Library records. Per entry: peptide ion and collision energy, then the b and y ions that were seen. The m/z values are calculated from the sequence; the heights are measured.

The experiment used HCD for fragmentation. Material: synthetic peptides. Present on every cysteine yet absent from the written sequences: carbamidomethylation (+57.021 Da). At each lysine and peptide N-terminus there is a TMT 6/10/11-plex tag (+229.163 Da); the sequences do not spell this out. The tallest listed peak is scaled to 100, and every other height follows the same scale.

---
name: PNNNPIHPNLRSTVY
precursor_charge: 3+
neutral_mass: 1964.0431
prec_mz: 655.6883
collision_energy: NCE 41
msms:
  182.0812: 10.0  # y1
  281.1496: 2.0  # y2
  313.1689: 2.0  # y5^2
  441.2659: 17.0  # b2
  508.7774: 1.0  # b7^2
  555.3088: 45.0  # b3
  625.3304: 6.0  # y5
  669.3517: 100.0  # b4
  738.4145: 5.0  # y6
  766.4045: 16.0  # b5
  852.4574: 7.0  # y7
  879.4886: 11.0  # b6
  949.5101: 39.0  # y8
  1016.5475: 1.0  # b7
  1086.5691: 10.0  # y9
  1296.7059: 2.0  # y11

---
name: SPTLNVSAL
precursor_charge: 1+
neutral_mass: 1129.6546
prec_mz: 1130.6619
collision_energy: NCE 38
msms:
  203.1390: 1.0  # y2
  317.2022: 100.0  # b1
  414.2550: 4.0  # b2
  515.3027: 64.0  # b3
  628.3867: 41.0  # b4
  742.4297: 91.0  # b5
  814.4669: 1.0  # y8
  841.4981: 18.0  # b6
  928.5301: 13.0  # b7
  999.5672: 3.0  # b8

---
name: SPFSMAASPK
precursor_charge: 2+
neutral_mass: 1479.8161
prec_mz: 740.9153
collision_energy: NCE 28
msms:
  317.2022: 100.0  # b1
  376.2757: 28.0  # y1
  473.3285: 87.0  # y2
  560.3605: 41.0  # y3
  582.8179: 30.0  # y9^2
  631.3976: 35.0  # y4
  648.3555: 18.0  # b4
  702.4348: 22.0  # y5
  779.3959: 19.0  # b5
  833.4752: 12.0  # y6
  850.4330: 27.0  # b6
  920.5073: 18.0  # y7
  921.4702: 31.0  # b7
  1008.5022: 39.0  # b8
  1164.6284: 46.0  # y9

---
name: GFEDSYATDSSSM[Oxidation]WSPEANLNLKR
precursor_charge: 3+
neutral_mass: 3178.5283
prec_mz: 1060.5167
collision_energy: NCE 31
msms:
  175.1190: 6.7  # y1
  529.3376: 13.3  # y7^2
  642.3853: 20.0  # y9^2
  678.3297: 26.7  # b4
  685.9013: 6.7  # y10^2
  928.4250: 6.7  # b6
  983.0067: 6.7  # y15^2
  999.4621: 13.3  # b7
  1040.5201: 100.0  # y16^2
  1215.5367: 20.0  # b9
  1283.7633: 26.7  # y9
  1370.7953: 6.7  # y10

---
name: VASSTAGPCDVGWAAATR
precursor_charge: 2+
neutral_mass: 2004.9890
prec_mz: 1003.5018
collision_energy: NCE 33
msms:
  175.1190: 23.0  # y1
  276.1666: 7.0  # y2
  329.2386: 81.0  # b1
  347.2037: 10.0  # y3
  400.2757: 56.0  # b2
  418.2408: 12.0  # y4
  487.3078: 36.0  # b3
  489.2780: 15.0  # y5
  574.3398: 26.0  # b4
  675.3875: 42.0  # b5
  732.3787: 20.0  # y7
  746.4246: 50.0  # b6
  803.4460: 37.0  # b7
  831.4471: 100.0  # y8
  946.4741: 6.0  # y9
  1060.5294: 4.0  # b9
  1106.5048: 2.0  # y10
  1175.5564: 42.0  # b10
  1203.5575: 20.0  # y11
  1260.5790: 33.0  # y12
  1274.6249: 9.0  # b11
  1331.6462: 25.0  # b12
  1432.6638: 9.0  # y14
  1517.7256: 2.0  # b13
  1519.6958: 8.0  # y15
  1606.7278: 11.0  # y16
  1677.7649: 14.0  # y17

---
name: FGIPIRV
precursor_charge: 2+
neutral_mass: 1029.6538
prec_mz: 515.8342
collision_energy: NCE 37
msms:
  118.0863: 5.9  # y1
  274.1874: 3.9  # y2
  377.2386: 7.8  # b1
  434.2601: 21.6  # b2
  457.2947: 25.5  # b6^2
  484.3242: 11.8  # y4
  547.3442: 100.0  # b3
  597.4083: 2.0  # y5
  644.3969: 3.9  # b4
  654.4297: 19.6  # y6
  757.4810: 21.6  # b5

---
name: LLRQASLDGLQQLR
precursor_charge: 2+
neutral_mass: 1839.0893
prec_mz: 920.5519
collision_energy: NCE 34
msms:
  175.1190: 34.0  # y1
  288.2030: 4.0  # y2
  343.2543: 13.0  # b1
  416.2616: 3.0  # y3
  456.3383: 7.0  # b2
  544.3202: 2.0  # y4
  563.8427: 17.0  # b8^2
  592.3535: 3.0  # b9^2
  612.4395: 8.0  # b3
  648.8955: 3.0  # b10^2
  657.4042: 3.0  # y5
  692.8864: 1.0  # y12^2
  712.9248: 13.0  # b11^2
  714.4257: 100.0  # y6
  740.4980: 1.0  # b4
  776.9540: 14.0  # b12^2
  811.5352: 2.0  # b5
  829.4526: 4.0  # y7
  833.4961: 6.0  # b13^2
  898.5671: 4.0  # b6
  942.5367: 3.0  # y8
  1029.5687: 4.0  # y9
  1100.6058: 4.0  # y10
  1126.6782: 45.0  # b8
  1183.6996: 1.0  # b9
  1228.6644: 3.0  # y11
  1296.7837: 1.0  # b10

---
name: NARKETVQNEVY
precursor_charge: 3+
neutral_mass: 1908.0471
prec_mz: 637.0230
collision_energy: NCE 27
msms:
  182.0812: 18.8  # y1
  281.1496: 8.3  # y2
  529.3296: 4.2  # b5^2
  629.3876: 6.2  # b7^2
  693.4169: 8.3  # b8^2
  750.4384: 12.5  # b9^2
  814.9597: 100.0  # b10^2
  864.4938: 37.5  # b11^2

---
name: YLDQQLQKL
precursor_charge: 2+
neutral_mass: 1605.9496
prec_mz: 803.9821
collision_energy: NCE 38
msms:
  393.2336: 62.0  # b1
  489.3598: 36.0  # y2
  506.3176: 24.0  # b2
  617.4184: 33.0  # y3
  621.3445: 100.0  # b3
  730.5024: 24.0  # y4
  738.4348: 19.0  # b8^2
  749.4031: 20.0  # b4
  858.5610: 12.0  # y5
  877.4617: 33.0  # b5
  986.6196: 26.0  # y6
  990.5458: 17.0  # b6
  1101.6465: 18.0  # y7
  1118.6044: 15.0  # b7
  1214.7306: 13.0  # y8